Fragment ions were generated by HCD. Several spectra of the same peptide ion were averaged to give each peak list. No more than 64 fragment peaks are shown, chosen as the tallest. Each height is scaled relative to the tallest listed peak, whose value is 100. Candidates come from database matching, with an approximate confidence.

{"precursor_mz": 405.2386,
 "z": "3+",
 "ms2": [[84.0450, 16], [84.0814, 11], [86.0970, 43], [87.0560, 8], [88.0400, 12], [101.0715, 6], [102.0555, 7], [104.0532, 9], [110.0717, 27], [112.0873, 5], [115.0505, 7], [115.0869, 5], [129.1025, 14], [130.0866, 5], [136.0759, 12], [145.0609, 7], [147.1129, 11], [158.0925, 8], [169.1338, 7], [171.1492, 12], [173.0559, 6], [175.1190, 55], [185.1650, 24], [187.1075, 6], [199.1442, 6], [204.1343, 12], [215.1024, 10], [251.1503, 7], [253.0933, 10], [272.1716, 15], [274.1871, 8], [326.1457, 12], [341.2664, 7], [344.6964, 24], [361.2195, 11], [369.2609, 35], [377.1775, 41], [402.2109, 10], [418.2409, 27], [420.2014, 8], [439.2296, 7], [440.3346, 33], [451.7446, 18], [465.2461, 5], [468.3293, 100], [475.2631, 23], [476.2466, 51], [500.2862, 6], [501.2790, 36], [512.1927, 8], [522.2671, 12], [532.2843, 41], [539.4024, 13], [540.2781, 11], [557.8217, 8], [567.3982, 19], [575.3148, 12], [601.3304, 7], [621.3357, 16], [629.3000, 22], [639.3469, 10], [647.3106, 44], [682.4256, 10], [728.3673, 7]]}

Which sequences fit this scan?
* RVLVVDGGGSVR 0.99

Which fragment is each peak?
immonium L/I	86.0970
int(GG-CO)	87.0560
immonium D	88.0400
immonium R-NH3	112.0873
int(GG)	115.0505
int(GS)	145.0609
y1-NH3	158.0925
int(VV-CO)	171.1492
int(DG)	173.0559
y1	175.1190
int(SV)	187.1075
int(VV)	199.1442
int(VD)	215.1024
y2	274.1871
a3	341.2664
y3	361.2195
b3	369.2609
y4	418.2409
a4	440.3346
b4	468.3293
y5	475.2631
y6	532.2843
a5	539.4024
b5	567.3982
y7-H2O	629.3000
y7	647.3106
b6	682.4256
y8-H2O	728.3673